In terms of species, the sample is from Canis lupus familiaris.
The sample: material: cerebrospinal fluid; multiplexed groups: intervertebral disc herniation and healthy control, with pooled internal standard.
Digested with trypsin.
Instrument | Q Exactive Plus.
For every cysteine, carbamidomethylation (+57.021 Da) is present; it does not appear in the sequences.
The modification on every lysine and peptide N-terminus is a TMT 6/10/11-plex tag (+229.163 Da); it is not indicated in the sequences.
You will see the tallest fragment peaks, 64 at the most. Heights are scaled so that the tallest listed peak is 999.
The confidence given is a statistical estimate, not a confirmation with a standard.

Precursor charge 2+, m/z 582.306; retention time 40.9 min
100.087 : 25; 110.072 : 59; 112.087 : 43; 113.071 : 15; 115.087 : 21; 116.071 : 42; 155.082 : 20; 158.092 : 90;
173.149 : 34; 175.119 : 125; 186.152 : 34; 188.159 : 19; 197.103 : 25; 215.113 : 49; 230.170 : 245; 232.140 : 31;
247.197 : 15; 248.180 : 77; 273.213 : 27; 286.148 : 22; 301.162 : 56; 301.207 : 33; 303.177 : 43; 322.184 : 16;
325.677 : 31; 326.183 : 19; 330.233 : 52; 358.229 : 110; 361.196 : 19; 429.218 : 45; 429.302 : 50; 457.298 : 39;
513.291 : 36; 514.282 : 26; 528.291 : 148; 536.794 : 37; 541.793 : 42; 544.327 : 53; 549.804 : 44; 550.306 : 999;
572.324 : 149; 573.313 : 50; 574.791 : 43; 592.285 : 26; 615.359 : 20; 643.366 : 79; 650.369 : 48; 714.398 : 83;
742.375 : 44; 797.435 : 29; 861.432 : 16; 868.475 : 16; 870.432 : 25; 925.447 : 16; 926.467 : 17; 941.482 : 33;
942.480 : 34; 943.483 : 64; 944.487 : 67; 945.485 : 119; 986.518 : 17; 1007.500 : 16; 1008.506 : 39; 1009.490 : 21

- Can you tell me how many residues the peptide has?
  9 residues in total.

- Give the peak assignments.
  550.306 p-CH4SO++, 230.170 whole tag, 572.324 b3+, 528.291 y6-CH4SO+, 175.119 y1+, 358.229 b1+, 158.092 y1-NH3+, 714.398 b5+, 643.366 b4+, 544.327 a3+, 330.233 a1+, 429.302 a2+, 215.113 y2-NH3+, 112.087 Imm-R-NH3, 303.177 y3+, 457.298 b2+, 232.140 y2+, 797.435 b6-CH4SO+, 592.285 y6+, 286.148 y3-NH3+, 868.475 b7-CH4SO+, 861.432 b6+

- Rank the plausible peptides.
  QVDAAM(+15.99)AGR
Assignment confidence: secure, 99%

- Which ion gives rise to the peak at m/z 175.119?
  m/z 175.119 is assigned as y1+, that is, the last residue (R), charge 1+.

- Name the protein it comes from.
  Homeobox protein SEBOX (VTN, A0A8I3N567), residues 338 to 346.

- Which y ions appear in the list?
  y1, y2, y3 and y6.